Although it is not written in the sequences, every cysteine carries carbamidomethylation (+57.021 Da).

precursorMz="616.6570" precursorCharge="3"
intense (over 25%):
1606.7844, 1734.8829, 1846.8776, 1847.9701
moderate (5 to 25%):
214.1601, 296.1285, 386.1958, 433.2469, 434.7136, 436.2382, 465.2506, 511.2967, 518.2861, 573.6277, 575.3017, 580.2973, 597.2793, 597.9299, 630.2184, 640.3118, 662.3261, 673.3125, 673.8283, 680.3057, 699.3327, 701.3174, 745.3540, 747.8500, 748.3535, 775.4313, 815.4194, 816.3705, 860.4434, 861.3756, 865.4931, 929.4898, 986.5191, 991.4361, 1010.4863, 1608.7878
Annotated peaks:
y6	701.3174
y14	1606.7844
y15	1734.8829
y12-H2O++	673.8283
prec	1847.9701
First choice: LKLEQIDGHISEHNSK (prob. 60%) / something else (prob. 40%)
Observed mass: 1846.949 Da

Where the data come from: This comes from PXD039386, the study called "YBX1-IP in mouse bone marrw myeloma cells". The sample was taken from Mus musculus. Sample details: material: bone marrow myeloma cells; treatment: immunoprecipitation with anti-YBX1 antibody; extract: YBX1 immunoprecipitate, in-gel trypsin digest. Proteolysis: trypsin. The peptide ions were fragmented by CID; the mass spectrometer was Q Exactive HF.